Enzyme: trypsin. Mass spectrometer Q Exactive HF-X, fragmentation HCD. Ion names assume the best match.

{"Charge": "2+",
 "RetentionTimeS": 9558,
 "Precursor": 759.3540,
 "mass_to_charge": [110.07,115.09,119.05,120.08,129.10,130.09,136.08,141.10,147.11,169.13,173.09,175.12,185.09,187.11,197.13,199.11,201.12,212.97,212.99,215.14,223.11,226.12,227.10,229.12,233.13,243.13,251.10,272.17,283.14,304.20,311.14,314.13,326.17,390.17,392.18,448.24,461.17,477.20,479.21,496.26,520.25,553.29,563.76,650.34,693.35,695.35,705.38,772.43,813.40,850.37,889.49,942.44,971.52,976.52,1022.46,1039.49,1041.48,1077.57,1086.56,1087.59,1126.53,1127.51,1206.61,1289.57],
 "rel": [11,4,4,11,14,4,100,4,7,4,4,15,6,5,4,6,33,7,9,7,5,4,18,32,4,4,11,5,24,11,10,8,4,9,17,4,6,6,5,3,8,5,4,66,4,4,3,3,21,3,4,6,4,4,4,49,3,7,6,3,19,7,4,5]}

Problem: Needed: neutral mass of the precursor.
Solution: The calculation (m/z − 1.00728) × 2 returns 1516.693 Da.

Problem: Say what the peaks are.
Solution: 175.12 (y1 +R), 496.26 (y4 +PSH), 553.29 (y5 +G), 650.34 (y6 +P), 813.40 (y7 +Y), 942.44 (y8 +E), 1039.49 (y9 +P), 520.25 (y9++), 1126.53 (y10 +S), 563.76 (y10++), 1289.57 (y11 +Y), 229.12 (b2 +DL), 392.18 (b3 +Y), 479.21 (b4 +S), 1022.46 (b9), 850.37 (b7-H2O), 201.12 (a2), 185.09 (internal SP), 199.11 (internal PE-CO), 223.11 (internal YS-CO), 227.10 (internal PE), 251.10 (internal YS), 314.13 (internal SPE), 390.17 (internal PEY), 477.20 (internal YSPE), 110.07 (imm(H)), 136.08 (imm(Y))

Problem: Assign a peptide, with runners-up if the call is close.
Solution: DLYSPEYPGPSHR - 99%

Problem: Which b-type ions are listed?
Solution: b2, b3, b4 and b9.

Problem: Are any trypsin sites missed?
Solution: None were missed.

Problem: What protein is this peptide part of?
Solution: Septin-7 (Septin7, O55131, Mus musculus), residues 73 to 85 (shared; other genes: 3).